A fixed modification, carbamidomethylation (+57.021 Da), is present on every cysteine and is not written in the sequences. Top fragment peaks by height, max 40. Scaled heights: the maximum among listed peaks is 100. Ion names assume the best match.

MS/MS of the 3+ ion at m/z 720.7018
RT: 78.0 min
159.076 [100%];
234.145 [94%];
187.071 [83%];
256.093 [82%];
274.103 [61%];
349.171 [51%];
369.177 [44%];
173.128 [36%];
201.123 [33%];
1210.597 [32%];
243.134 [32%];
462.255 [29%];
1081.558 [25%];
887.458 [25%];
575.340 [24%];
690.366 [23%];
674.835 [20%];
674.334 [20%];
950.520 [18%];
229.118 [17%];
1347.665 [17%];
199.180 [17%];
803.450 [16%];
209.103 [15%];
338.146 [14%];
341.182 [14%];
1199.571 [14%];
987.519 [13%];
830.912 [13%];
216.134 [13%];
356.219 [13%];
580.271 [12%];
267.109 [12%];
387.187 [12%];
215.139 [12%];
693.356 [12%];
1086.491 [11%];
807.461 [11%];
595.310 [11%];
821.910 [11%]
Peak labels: {"y2": 234.145, "y3": 349.171, "y4": 462.255, "y5": 575.340, "y6": 690.366, "y7": 803.450, "y8": 950.520, "y9": 1081.558, "y11": 1347.665, "y11^2+": 674.334, "y14^2+": 830.912, "y15^2+": 887.458, "y17^2+": 987.519, "b2": 187.071, "b3": 274.103, "b4": 387.187, "y2-H2O": 216.134, "y14-H2O^2+": 821.910, "b3-H2O": 256.093, "b4-H2O": 369.177, "a2": 159.076, "SL-CO internal": 173.128, "SL internal": 201.123, "AH internal": 209.103, "IE-CO internal": 215.139, "LD internal": 229.118, "IE internal": 243.134, "HE internal": 267.109, "AHE internal": 338.146, "LIE internal": 356.219, "y11^2+ 13C": 674.835}
Match: DASLIELAHEMFLDIIDSK, 99%
Mods: none; Elemental formula: C96H154N22O32S; Theoretical neutral mass: 2159.0820 Da; Share of listed intensity explained: 88%; Cleavages seen: 13 of 18; From protein: HTH-type transcriptional regulator, TetR family (VSAL_I1527, B6ELA9); Residues whose order the peaks leave open: D1-A2, E6-A8, H9-E10, S18-K19

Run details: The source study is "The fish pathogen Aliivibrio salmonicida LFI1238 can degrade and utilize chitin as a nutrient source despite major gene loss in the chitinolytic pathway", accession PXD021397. The biological source of the sample is Aliivibrio salmonicida LFI1238. Experimental condition: strain: LFI1238; medium: minimal medium with 1% beta-chitin as sole carbon source; time: mid-exponential phase. The peptides result from digestion with trypsin. For these measurements the instrument was Q Exactive and fragmentation was done by HCD.